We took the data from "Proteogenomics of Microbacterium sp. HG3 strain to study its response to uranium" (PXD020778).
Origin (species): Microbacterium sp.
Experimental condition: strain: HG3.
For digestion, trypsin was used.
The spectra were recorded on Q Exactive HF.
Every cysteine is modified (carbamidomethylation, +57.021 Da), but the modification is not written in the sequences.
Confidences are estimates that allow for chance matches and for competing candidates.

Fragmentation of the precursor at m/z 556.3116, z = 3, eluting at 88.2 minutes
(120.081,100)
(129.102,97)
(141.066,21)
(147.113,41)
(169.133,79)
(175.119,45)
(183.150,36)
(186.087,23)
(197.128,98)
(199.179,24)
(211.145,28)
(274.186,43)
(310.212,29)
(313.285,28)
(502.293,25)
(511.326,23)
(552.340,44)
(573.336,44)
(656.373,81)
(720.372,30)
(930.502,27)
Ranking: {"ANPVLLEPLM(+15.99)AVEVR": "firm"}
Mass error: +0.4 ppm | Intensity explained: 40% | Bond coverage: 7 of 14 | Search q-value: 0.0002 | From protein: Elongation factor G (fusA, A0A4Y4B0X9) | Residues: 607-621 | Observed mass: 1665.913 Da
Annotation:
656.373: y6-CH4SO
175.119: y1
552.340: internal PVLLE
573.336: y5
274.186: y2
720.372: y6
310.212: internal PVL
930.502: y8
502.293: y4
186.087: b2